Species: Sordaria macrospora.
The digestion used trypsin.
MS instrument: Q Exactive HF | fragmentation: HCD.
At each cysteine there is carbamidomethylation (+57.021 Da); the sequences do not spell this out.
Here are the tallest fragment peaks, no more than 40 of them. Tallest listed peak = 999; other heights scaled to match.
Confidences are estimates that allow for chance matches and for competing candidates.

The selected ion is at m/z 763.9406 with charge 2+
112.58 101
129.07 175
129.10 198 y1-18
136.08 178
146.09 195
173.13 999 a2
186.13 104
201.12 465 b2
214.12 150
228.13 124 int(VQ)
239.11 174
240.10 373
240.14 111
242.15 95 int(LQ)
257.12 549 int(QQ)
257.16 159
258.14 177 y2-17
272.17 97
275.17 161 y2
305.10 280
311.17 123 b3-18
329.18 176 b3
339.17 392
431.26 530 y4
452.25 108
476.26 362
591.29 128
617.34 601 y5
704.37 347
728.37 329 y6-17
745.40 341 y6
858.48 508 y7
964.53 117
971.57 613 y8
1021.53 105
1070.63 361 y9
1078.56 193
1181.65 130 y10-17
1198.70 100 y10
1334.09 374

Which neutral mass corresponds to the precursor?
Using (m/z − 1.00728) × 2, the mass is 1525.867 Da.

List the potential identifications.
#1 TVQQVLLQWGVQK [99%]

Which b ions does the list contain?
b2 and b3.

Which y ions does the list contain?
y2, y4, y5, y6, y7, y8, y9 and y10.

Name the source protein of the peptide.
NADP-dependent oxidoreductase domain-containing protein (SMACR_01090, A0A8S8ZGU4), residues 252 to 264.